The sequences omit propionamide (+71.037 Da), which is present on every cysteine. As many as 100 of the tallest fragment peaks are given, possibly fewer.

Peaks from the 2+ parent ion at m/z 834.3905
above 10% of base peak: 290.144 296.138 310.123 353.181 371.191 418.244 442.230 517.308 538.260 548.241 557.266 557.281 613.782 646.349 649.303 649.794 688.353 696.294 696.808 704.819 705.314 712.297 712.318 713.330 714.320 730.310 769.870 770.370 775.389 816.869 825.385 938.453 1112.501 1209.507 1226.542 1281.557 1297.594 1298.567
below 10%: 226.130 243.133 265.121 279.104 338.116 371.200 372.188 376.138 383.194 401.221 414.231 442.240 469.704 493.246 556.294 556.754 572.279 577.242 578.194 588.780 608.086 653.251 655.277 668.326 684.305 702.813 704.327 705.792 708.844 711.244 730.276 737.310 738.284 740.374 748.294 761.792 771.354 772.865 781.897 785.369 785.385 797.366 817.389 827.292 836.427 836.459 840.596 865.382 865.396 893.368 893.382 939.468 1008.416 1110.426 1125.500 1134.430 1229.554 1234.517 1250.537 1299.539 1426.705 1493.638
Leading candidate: ELQANCYEEVKDR - very high, 99%
Mods: only the fixed ones; Elemental formula: C69H110N20O26S; Calculated monoisotopic mass: 1666.7621 Da; Error: +2.6 ppm; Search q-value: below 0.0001; From protein: Cofilin-1 (CFL1, P23528); Protein positions: 134-146; Taxon: Homo sapiens; Neutral mass: 1666.766 Da; Cleavage: one end was not made by the enzyme
Fragment ions: {"243.13": "b2", "290.14": "y2", "310.12": "internal-CY-28", "338.12": "internal-CY", "353.18": "b3-18", "371.19": "b3", "401.22": "y3-17", "414.23": "a4", "418.24": "y3", "442.23": "b4", "517.31": "y4", "538.26": "b5-18", "548.24": "y8-17^2", "556.75": "y8^2", "613.78": "y9^2", "646.35": "y5", "649.30": "y10^2", "704.33": "y11-18^2", "704.82": "y11-17^2", "712.32": "b6-18", "713.33": "y11^2", "730.31": "b6", "769.87": "y12^2", "775.39": "y6", "825.39": "parent-18^2", "865.38": "a7", "893.38": "b7", "938.45": "y7", "1112.50": "y8", "1134.43": "b9-17", "1209.51": "y9-17", "1226.54": "y9", "1250.54": "b10", "1297.59": "y10", "1493.64": "b12"}

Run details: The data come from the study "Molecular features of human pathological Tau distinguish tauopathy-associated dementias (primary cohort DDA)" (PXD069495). Source organism: Homo sapiens. Sample conditions: material: cerebral cortex; clinical group: chronic traumatic encephalopathy; extract: sarkosyl-insoluble fraction. Enzyme used for proteolysis: trypsin. Mass spectrometer: timsTOF Pro.